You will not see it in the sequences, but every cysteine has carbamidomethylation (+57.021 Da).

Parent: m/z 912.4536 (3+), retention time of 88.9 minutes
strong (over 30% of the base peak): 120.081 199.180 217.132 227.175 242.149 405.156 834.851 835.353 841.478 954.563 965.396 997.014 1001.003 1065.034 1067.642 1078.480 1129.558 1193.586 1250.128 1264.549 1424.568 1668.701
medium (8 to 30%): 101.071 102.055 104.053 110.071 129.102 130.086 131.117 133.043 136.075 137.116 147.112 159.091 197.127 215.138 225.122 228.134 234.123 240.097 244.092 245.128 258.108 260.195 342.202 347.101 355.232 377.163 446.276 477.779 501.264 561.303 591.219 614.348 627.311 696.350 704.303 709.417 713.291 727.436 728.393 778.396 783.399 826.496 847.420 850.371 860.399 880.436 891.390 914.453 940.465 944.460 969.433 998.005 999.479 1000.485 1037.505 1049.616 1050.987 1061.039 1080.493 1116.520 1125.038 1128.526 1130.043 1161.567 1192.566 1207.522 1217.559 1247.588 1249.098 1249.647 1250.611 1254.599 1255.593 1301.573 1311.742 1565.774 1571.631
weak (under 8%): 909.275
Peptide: ILDSGKIVQIPFCGEIDCEDWIK (high, 99%)
Theoretical neutral mass: 2734.3346 Da; Bonds covered: 18 of 22; Species: Homo sapiens; Order not fixed by the main ion series: S4-K6, C18-E19
Peak assignments:
101.071	imm(Q)
102.055	imm(E)
120.081	imm(F)
129.102	y1-H2O
130.086	y1-NH3
133.043	imm(C(cam))
147.112	y1
159.091	imm(W)
199.180	a2
217.132	int(PF-CO)
227.175	b2
228.134	int(VQ)
242.149	int(QI)
245.128	int(PF)
260.195	y2
342.202	b3
347.101	int(CGE)
405.156	int(PFC)
446.276	y3
477.779	b9 2+
561.303	y4
591.219	int(PFCGE)
614.348	b6
704.303	int(PFCGEI)
709.417	b7-H2O
727.436	b7
826.496	b8
834.851	y13 2+
835.353	y13 2+ iso1
850.371	y6
891.390	y14 2+
954.563	b9
965.396	y7
1049.616	b10-H2O
1067.642	b10
1078.480	y8
1116.520	y18-H2O 2+
1207.522	y9
1264.549	y10
1311.742	b12
1424.568	y11
1571.631	y12
1668.701	y13

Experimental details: Source species: Homo sapiens. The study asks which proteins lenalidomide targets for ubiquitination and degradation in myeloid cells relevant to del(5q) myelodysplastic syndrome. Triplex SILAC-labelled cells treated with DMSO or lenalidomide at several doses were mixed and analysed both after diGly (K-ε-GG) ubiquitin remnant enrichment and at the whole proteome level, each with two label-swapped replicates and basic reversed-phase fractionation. The sample: extract: whole proteome; method: triplex SILAC (light/medium/heavy), basic reversed-phase fractionation, Q Exactive; silac mix: light lenalidomide 1 uM, medium lenalidomide 10 uM, heavy DMSO; fraction: 19. Digestion enzyme: trypsin. Tandem mass spectra were obtained by HCD.